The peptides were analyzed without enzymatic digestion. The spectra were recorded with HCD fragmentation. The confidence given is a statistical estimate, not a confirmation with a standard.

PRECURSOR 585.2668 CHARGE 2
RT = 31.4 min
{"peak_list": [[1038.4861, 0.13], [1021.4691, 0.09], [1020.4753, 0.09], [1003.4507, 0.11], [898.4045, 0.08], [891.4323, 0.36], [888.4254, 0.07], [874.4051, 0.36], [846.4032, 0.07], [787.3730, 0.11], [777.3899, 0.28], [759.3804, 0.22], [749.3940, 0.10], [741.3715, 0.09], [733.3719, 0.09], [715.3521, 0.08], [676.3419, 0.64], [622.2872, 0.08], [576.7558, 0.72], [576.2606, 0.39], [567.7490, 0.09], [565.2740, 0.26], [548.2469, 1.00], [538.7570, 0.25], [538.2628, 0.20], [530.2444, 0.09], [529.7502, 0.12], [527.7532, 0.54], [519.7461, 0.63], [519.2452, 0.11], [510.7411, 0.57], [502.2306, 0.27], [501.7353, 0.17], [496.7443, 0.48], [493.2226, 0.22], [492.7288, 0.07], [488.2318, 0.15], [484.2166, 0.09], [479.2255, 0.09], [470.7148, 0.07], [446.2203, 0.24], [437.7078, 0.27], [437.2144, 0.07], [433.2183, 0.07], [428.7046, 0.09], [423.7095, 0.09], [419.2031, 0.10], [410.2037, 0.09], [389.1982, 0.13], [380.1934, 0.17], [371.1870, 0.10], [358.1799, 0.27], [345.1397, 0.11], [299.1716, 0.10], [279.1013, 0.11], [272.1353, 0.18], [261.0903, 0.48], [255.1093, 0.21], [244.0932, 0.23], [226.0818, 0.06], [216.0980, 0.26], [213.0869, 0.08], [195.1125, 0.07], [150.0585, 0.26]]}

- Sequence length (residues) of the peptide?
  Residues: 9.

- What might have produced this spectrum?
  DRFEKTNEM - high, 99%

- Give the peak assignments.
  b4 548.2469, precursor-NH3^2 576.7558, b5 676.3419, b8^2 510.7411, y8^2 527.7532, y2-H2O 261.0903, precursor-H2O^2 576.2606, b7 891.4323, b7-NH3 874.4051, b6 777.3899, b8-NH3^2 502.2306, b7-NH3^2 437.7078, y1 150.0585, internal TN 216.0980, b7^2 446.2203, internal NE 244.0932, b6-H2O 759.3804, b2-NH3 255.1093, b2 272.1353, b6-H2O^2 380.1934, b8-H2O^2 501.7353, b6^2 389.1982, b8-NH3 1003.4507, internal TNE 345.1397, y8-NH3^2 519.2452, y2 279.1013, a6 749.3940, b3 419.2031, b8 1020.4753, y5 622.2872, y7 898.4045, b7-H2O^2 437.2144, internal RFE 433.2183, internal NE-H2O 226.0818